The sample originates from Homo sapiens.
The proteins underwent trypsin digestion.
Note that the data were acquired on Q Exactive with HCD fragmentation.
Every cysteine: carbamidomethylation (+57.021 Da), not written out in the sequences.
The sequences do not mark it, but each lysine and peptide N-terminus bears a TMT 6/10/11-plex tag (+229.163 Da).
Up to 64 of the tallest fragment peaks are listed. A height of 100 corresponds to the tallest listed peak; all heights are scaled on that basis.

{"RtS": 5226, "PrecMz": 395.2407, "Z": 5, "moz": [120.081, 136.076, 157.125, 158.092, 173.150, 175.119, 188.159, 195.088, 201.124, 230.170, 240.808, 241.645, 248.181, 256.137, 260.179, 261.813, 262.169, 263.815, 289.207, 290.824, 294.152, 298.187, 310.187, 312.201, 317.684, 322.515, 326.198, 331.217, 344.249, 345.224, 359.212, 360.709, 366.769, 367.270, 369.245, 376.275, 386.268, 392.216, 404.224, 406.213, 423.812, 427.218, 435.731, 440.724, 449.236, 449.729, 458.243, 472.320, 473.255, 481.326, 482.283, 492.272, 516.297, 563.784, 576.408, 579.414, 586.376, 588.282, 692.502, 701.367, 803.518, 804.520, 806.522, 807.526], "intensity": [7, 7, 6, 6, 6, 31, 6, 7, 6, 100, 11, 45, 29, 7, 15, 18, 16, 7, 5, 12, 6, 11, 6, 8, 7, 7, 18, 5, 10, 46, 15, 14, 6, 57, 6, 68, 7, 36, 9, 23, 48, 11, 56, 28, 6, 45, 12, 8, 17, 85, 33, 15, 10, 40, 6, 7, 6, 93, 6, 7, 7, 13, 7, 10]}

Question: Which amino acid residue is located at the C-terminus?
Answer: Lysine (K)

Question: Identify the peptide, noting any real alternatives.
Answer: RHQCSIDLKK, 0.99

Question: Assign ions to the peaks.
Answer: cleaved tag (230.17); y4++ (481.33); y1 (376.28); y2++ (367.27); y3++ (423.81); b5++ (449.73); b7++ (563.78); b5-H2O++ (440.72); b4++ (406.21); b3++ (326.20); b2++ (262.17); y4-H2O++ (472.32); b1 (386.27); b3-NH3++ (317.68); internal DLK (586.38)